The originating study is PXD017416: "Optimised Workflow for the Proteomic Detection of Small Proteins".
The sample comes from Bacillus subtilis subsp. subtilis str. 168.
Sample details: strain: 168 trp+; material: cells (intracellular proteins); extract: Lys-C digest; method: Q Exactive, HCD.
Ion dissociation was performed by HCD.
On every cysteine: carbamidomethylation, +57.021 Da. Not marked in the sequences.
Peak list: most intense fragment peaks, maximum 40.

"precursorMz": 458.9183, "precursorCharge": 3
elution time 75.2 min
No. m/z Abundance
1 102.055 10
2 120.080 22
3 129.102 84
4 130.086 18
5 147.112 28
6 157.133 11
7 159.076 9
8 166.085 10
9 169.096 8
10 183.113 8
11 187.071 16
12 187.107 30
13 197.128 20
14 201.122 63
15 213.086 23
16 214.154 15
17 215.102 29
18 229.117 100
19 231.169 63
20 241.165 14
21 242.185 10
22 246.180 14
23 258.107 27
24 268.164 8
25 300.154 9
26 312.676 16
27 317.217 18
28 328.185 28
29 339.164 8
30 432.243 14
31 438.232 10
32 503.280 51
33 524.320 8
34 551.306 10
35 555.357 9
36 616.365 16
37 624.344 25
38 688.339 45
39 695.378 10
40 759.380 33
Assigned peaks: 147.112 is y1+, 246.180 is y2+, 317.217 is y3+, 432.243 is y4+, 503.280 is y5+, 616.365 is y6+, 688.339 is b6+, 759.380 is b7+, 129.102 is y1-H2O+, 130.086 is y1-NH3+, 197.128 is b2-CH4SO+, 229.117 is b4-NH3++, 624.344 is b6-CH4SO+, 695.378 is b7-CH4SO+, 258.107 is ADA internal, 300.154 is DAL internal
ID: M(ox)LRGVDALADAVK (prob. 99%)
Calculated mass: 1373.7337 Da
Matched intensity: 54%
Bond coverage: 7 of 12
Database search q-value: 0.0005
Protein: Chaperonin GroEL (groEL, P28598)
Position in protein: 15-27
Species: Bacillus subtilis
Measured neutral mass: 1373.733 Da
Stretches of unproven order: M1-D6